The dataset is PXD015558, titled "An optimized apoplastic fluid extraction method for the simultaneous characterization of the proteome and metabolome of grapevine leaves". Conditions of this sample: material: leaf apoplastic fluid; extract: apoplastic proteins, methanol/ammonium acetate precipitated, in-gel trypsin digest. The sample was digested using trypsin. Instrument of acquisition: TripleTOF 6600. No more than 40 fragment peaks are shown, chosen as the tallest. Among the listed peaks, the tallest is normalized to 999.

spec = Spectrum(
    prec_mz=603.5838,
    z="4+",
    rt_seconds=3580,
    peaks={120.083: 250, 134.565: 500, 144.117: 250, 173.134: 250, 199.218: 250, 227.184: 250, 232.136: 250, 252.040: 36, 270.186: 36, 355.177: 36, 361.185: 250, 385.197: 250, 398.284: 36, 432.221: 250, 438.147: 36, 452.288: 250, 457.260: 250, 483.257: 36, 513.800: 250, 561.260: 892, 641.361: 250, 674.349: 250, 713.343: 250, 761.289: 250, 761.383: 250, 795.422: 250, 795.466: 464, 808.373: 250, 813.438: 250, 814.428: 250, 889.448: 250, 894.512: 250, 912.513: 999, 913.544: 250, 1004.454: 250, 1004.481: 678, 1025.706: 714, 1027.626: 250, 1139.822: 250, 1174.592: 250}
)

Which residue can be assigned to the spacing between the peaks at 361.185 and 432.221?
Gap 71.036: alanine (A), residue mass 71.037.

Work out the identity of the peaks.
y2 232.136; y3 361.185; y4 432.221; y5 561.260; y6 674.349; y7 761.383; y8 889.448; y9 1004.454; y11 1174.592; b7 641.361; b9 813.438; b10 912.513; b9-H2O 795.422; b10-H2O 894.512; internal IVG 270.186; b9 13C 814.428

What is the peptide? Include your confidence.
{"KIAAAADATVLIVGIDQSIEAEGR": 0.99}

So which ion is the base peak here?
For m/z 912.513, the assignment is b10: the first 10 residues (KIAAAADATV), charge 1+.

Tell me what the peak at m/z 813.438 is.
The ion at m/z 813.438 is b9, corresponding to the first 9 residues (KIAAAADAT), charge 1+.

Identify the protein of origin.
Reverse transcriptase domain-containing protein (VitviT2T_018375, A0ABY9CX56), residues 698 to 721; it is shared, with other genes numbering 11.